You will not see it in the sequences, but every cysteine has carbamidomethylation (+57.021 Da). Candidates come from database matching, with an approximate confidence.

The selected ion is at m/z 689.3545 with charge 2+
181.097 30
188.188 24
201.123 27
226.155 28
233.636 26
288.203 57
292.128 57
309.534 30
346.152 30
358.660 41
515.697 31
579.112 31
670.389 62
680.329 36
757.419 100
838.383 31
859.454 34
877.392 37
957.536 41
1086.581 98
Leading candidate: YQETVSPLGDLR [probable, 90%]
Modifications: none
Formula: C60H96N16O21
Mass error: +0.6 ppm
Share of listed intensity explained: 52%
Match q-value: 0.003
Neutral mass: 1376.694 Da
Stretches of unproven order: Y1-Q2, T4-V5, P7-D10, L11-R12
Assignments:
201.123,int. TV
288.203,y2+
292.128,b2+
670.389,y6+
757.419,y7+
957.536,y9+
1086.581,y10+

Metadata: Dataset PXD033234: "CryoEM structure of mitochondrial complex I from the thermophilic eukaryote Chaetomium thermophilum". The sample comes from Thermochaetoides thermophila. The sample: material: purified mitochondrial complex I. enzyme=trypsin. Mass spectrometer Orbitrap Fusion Lumos, fragmentation HCD.